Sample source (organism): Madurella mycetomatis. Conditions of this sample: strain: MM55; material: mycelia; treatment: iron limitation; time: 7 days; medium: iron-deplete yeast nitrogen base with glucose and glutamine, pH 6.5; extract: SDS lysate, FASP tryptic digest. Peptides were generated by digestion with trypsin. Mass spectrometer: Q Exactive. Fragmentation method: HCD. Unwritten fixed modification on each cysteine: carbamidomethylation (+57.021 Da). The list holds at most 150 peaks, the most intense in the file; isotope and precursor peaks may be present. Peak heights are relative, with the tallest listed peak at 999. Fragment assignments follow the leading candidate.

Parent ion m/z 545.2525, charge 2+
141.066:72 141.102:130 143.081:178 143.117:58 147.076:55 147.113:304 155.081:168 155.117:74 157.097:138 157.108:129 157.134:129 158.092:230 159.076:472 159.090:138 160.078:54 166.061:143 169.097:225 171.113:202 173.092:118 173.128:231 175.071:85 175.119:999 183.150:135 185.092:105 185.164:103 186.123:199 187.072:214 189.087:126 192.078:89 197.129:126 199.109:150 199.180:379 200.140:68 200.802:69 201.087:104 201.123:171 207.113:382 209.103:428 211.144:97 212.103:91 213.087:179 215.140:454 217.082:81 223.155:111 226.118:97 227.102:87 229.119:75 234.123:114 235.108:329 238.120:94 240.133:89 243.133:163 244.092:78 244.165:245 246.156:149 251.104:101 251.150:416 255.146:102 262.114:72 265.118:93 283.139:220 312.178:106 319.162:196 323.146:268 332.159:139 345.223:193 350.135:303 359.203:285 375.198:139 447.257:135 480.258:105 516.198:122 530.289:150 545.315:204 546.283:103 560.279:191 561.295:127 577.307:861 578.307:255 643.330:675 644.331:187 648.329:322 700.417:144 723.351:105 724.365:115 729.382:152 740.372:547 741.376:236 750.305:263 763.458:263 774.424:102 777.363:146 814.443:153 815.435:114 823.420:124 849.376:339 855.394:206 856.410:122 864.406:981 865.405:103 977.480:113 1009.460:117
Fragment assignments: y1-H2O at 157.108; y1-NH3 at 158.092; y1 at 175.119; a2 at 207.113; b2 at 235.108; y2 at 246.156; internal YPA at 332.159; b3 at 350.135; y4 at 480.258; y5-NH3 at 560.279; y5 at 577.307; y5 13C at 578.307; y6-NH3 at 723.351; y6 at 740.372; y6 13C at 741.376; y7 at 855.394
Assignment: YADYPAYAR (0.99)
Mods: none
Formula: C51H68N12O15
Monoisotopic mass: 1088.4927 Da
Error: -2.1 ppm
Intensity explained: 26%
Cleavages seen: 6 of 8
From protein: Probable alpha/beta-glucosidase agdC (MMYC01_206961, A0A175VXC6)
Position in protein: 359-367
Species: Madurella mycetomatis
Neutral mass: 1088.490 Da
Specificity: one end was not made by the enzyme